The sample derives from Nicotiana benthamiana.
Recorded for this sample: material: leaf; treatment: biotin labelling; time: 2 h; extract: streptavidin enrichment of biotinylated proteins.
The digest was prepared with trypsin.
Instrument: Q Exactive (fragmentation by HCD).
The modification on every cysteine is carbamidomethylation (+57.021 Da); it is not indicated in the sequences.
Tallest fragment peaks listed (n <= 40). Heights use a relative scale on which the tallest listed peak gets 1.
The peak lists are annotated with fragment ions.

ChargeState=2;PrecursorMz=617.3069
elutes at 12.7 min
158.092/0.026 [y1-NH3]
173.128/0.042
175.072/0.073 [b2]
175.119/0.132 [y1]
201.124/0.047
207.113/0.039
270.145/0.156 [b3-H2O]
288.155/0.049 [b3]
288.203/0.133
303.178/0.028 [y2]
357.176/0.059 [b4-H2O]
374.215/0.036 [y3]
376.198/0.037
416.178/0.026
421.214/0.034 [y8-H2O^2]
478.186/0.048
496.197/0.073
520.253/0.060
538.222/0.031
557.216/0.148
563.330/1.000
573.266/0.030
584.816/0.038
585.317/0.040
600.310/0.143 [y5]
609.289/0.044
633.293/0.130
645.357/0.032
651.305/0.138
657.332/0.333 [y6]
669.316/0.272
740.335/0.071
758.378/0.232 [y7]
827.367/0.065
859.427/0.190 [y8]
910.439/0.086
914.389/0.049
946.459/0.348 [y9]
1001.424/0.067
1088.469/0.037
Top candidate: SSLSTTGPEAQR - 99%
Theoretical neutral mass: 1232.5997 Da
Mass error: -0.4 ppm
Intensity explained: 40%
Bonds covered: 9 of 11
Precursor neutral mass: 1232.599 Da